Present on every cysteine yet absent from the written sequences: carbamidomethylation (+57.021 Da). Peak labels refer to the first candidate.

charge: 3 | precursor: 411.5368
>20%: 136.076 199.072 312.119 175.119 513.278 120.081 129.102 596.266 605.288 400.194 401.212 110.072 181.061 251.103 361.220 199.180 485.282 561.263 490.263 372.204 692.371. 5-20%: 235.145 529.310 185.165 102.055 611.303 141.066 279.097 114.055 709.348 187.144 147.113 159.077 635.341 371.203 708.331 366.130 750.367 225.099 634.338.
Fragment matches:
175.119: y1 +R
401.212: y3 +PE
529.310: y4 +K
692.371: y5 +Y
235.145: a2
102.055: imm. E
136.076: imm. Y
Putative IDs:
  VYDYYKPER: secure
Elemental formula: C58H81N13O17 | Residues whose order the peaks leave open: V1-Y4, P7-E8
Probably co-isolated: NREILDESVR, charge 3, m/z 410.89; its peaks: y3 361.220, b3 400.194, y4 490.263, b4 513.278, y5 605.288

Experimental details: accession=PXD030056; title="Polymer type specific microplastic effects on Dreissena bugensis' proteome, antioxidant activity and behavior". Organism of origin: Dreissena rostriformis bugensis. Recorded for this sample: material: digestive gland. Digestion protease: trypsin. The experiment used Q Exactive HF-X as its mass spectrometer.